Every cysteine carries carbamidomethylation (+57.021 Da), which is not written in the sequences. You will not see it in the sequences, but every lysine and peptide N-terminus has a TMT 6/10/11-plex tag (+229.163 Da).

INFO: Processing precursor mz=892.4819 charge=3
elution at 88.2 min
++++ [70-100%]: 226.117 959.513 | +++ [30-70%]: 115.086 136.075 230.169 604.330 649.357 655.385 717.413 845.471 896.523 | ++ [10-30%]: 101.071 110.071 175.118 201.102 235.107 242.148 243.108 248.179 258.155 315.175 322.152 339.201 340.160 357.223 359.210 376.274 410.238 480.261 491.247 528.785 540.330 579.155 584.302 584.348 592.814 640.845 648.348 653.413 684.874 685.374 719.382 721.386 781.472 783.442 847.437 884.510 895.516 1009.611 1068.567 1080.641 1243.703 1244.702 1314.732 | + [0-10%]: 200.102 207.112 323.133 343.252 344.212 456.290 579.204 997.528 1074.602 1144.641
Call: NM[+15.9949]LLQNPQLAYALLQAQVVM[+15.9949]R
Chance of being right: 90%
PTMs: oxidation on M2 and oxidation on M20
Calculated monoisotopic mass: 2674.4502 Da
Mass error: -9.8 ppm
Intensity explained: 57%
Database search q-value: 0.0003
Measured neutral mass: 2674.424 Da
Fragment assignments: immonium Q 101.071, immonium Y 136.075, y1 175.118, intact tag 230.169, y2-CH4SO 258.155, y2 322.152, PQL internal 339.201, QNP internal 340.160, b1 344.212, y3-CH4SO 357.223, PQLA internal 410.238, y4-CH4SO 456.290, b2 491.247, b3-CH4SO 540.330, y5-CH4SO 584.348, b3 604.330, y5 648.348, b4-CH4SO 653.413, y6-CH4SO 655.385, b4 717.413, y6 719.382, b5-CH4SO 781.472, y7-CH4SO 783.442, b5 845.471, y7 847.437, b6-CH4SO 895.516, y8-CH4SO 896.523, b6 959.513, y9-CH4SO 1009.611, y10-CH4SO 1080.641, y10 1144.641, y11-CH4SO 1243.703, y11-CH4SO M+1 1244.702

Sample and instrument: This one is from Mus musculus. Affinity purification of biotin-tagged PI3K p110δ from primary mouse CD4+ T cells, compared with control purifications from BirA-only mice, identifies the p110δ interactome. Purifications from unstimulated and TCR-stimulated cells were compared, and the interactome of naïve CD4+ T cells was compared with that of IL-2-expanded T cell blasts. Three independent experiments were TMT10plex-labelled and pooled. Digested with trypsin. Acquired on Q Exactive Plus with HCD.